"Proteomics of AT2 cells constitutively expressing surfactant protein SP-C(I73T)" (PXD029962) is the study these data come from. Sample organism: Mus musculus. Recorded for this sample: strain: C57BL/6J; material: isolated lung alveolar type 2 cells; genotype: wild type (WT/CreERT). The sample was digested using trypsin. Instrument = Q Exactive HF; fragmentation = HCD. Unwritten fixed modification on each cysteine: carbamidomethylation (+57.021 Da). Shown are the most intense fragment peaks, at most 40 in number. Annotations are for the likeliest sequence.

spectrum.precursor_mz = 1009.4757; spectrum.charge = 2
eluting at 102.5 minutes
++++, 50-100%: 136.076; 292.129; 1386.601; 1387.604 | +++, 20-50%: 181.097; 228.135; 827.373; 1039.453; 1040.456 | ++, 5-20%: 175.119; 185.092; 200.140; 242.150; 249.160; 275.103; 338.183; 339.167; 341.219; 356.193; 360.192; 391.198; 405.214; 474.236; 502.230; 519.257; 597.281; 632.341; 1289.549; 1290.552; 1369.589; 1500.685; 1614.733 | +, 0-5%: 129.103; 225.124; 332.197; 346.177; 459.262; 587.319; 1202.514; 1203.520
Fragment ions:
175.119 y1 +R
338.183 y2 +Y
597.281 y4 +CV
827.373 y6 +TE
1039.453 y8 +PD
1202.514 y9 +Y
1289.549 y10 +S
1386.601 y11 +P
292.129 b2 +YQ
405.214 b3 +L
519.257 b4 +N
632.341 b5 +L
275.103 b2-NH3
502.230 b4-NH3
185.092 internal PS
200.140 internal LN-CO
228.135 internal LN
242.150 internal QL
341.219 internal LNL
356.193 internal QLN
136.076 immonium Y
1040.456 y8 iso1
1203.520 y9 iso1
1290.552 y10 iso1
Assignment: YQLNLPSYPDTECVYR
Confidence in the match: 0.99
PTMs: only the fixed ones
Molecular formula: C90H132N22O29S
Error: +5.8 ppm
Matched intensity: 67%